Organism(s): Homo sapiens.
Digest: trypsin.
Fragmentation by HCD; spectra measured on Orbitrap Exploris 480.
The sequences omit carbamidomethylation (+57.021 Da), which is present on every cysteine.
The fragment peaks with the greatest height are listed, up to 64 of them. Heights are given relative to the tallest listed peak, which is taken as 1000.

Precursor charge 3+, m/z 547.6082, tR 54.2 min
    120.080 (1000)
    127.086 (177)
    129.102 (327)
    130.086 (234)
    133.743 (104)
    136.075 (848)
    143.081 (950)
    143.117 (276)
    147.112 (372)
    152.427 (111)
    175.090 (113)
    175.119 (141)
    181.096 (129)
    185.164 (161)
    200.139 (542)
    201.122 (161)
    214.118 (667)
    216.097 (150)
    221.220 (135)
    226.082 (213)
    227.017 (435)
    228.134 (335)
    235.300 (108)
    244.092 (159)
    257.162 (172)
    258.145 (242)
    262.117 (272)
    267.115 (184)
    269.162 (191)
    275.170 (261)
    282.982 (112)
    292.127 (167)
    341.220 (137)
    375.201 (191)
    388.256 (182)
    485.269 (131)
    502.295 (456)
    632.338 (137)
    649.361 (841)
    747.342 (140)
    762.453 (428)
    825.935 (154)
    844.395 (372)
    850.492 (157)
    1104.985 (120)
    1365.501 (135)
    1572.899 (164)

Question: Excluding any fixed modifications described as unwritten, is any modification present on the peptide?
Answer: None.

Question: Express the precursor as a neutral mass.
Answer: 1639.803 Da, obtained as 3 × (m/z − 1.00728).

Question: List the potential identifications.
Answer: AAAMYQNELFNLQK - 0.99

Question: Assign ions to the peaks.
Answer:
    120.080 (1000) immonium F
    127.086 (177) ?
    129.102 (327) y1-H2O
    130.086 (234) y1-NH3
    133.743 (104) ?
    136.075 (848) immonium Y
    143.081 (950) b2
    143.117 (276) ?
    147.112 (372) y1
    152.427 (111) ?
    175.090 (113) ?
    175.119 (141) ?
    181.096 (129) ?
    185.164 (161) ?
    200.139 (542) int(NL-CO)
    201.122 (161) ?
    214.118 (667) b3
    216.097 (150) int(NE-CO)
    221.220 (135) ?
    226.082 (213) int(NE-H2O)
    227.017 (435) ?
    228.134 (335) int(NL)
    235.300 (108) ?
    244.092 (159) int(NE)
    257.162 (172) y2-H2O
    258.145 (242) y2-NH3
    262.117 (272) int(FN)
    267.115 (184) ?
    269.162 (191) ?
    275.170 (261) y2
    282.982 (112) ?
    292.127 (167) int(YQ)
    341.220 (137) ?
    375.201 (191) int(LFN)
    388.256 (182) y3
    485.269 (131) y4-NH3
    502.295 (456) y4
    632.338 (137) y5-NH3
    649.361 (841) y5
    747.342 (140) ?
    762.453 (428) y6
    825.935 (154) ?
    844.395 (372) ?
    850.492 (157) ?
    1104.985 (120) ?
    1365.501 (135) ?
    1572.899 (164) ?